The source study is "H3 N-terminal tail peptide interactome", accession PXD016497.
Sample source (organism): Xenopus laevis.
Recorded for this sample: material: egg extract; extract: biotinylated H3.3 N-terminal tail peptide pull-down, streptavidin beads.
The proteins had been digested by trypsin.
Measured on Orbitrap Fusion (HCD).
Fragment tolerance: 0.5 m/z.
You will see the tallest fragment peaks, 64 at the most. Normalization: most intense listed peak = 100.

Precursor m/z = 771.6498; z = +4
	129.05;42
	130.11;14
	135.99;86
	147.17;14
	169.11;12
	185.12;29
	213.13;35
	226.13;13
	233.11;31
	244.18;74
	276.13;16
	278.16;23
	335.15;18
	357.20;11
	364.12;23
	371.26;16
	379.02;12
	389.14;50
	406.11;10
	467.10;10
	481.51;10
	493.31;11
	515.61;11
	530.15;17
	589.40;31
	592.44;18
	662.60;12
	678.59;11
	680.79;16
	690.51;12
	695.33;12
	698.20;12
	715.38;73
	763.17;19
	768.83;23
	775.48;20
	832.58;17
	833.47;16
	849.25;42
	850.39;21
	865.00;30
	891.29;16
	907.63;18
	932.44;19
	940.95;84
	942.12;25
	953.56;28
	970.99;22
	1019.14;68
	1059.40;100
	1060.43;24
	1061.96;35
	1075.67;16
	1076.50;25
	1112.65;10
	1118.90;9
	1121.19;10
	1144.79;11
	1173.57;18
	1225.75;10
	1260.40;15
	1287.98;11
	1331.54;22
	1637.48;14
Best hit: LLHEVQELTQEVEKTQSTVKESAAEEK
Assignment confidence: 0.99
Not ruled out: nothing close
PTMs: none; Calculated mass: 3082.5670 Da; Bonds covered: 11 of 26; Neutral mass: 3082.570 Da
Peak identities: 129.05 (y1-18), 147.17 (y1), 276.13 (y2), 364.12 (b3), 493.31 (b4), 592.44 (b5), 695.33 (y13-18(2+)), 763.17 (y7), 849.25 (b7), 850.39 (b7+i), 891.29 (y8), 907.63 (y24(3+)), 953.56 (b16(2+)), 1061.96 (y19(2+)), 1173.57 (b10-18 or y21-18(2+)), 1225.75 (b21(2+)), 1260.40 (b22-18(2+))